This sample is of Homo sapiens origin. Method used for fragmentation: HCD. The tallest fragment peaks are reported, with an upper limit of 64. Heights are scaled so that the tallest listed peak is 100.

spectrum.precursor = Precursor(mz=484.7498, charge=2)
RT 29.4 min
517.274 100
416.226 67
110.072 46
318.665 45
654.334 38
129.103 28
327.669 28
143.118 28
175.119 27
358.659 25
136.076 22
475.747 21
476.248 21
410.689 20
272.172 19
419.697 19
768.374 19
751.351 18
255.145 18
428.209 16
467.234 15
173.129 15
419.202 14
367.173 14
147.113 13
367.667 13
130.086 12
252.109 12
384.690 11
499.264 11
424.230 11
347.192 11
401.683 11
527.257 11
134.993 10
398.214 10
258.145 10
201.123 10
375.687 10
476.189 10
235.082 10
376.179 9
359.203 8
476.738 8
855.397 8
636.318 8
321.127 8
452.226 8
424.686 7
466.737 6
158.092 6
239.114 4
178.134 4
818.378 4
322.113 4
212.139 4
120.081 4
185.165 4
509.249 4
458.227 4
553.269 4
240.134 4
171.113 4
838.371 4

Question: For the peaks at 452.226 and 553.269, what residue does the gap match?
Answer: Subtraction gives 101.043, which matches the residue mass of threonine (T) (101.048).

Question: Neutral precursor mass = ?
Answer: 967.485 Da, i.e. (m/z − 1.00728) × 2.

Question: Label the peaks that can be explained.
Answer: y1 +R at 175.12, y2 +P at 272.17, y3 +S at 359.20, y4 +G at 416.23, y5 +T at 517.27, y6 +H at 654.33, y6²⁺ at 327.67, y7 +N at 768.37, y7²⁺ at 384.69, y8²⁺ +S at 428.21, b2 +LS at 201.12, b4 +NH at 452.23, b5 +T at 553.27, y1-NH3 at 158.09, y2-NH3 at 255.15, y4-H2O at 398.21, y5-H2O at 499.26, y6-H2O at 636.32, y6-H2O²⁺ at 318.67, y7-NH3 at 751.35, y7-H2O²⁺ at 375.69, y7-NH3²⁺ at 376.18, y8-H2O²⁺ at 419.20, y8-NH3²⁺ at 419.70, a2 at 173.13, a4 at 424.23, precursor-H2O²⁺ at 475.75, internal HT at 239.11, internal NH at 252.11, immonium H at 110.07, precursor-H2O²⁺ isotope at 476.25

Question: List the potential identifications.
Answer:
1. LSNHTGSPR | 99%

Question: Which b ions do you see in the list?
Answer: b2, b4 and b5.

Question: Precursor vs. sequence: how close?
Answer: The calculated value is m/z 484.7490, and the resulting error is +1.6 ppm.

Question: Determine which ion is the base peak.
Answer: At m/z 517.274 the ion is y5, which denotes the last 5 residues (TGSPR), charge 1+.

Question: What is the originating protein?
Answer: Chromatin assembly factor 1 subunit A (CHAF1A, Q13111), residues 766 to 774.